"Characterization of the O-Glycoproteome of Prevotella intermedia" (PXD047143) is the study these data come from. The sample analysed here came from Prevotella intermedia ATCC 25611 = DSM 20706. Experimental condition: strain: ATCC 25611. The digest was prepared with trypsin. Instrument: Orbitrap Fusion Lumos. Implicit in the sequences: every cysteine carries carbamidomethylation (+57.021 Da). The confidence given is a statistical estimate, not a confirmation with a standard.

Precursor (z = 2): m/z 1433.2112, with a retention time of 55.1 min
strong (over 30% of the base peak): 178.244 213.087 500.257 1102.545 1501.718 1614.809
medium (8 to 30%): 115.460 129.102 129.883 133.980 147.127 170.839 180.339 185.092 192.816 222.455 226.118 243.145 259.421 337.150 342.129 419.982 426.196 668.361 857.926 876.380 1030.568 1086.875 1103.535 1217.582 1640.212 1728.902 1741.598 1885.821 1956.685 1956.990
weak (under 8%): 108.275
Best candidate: DAENKPVEGTPILGQVDILNMMPNNR
Estimated confidence: possible, 60%
Neutral mass: 2864.408 Da
What each peak is:
mz,ion
500.257,y4+
876.380,y7+
1102.545,y9+
1217.582,y10+
1501.718,y13+
1614.809,y14+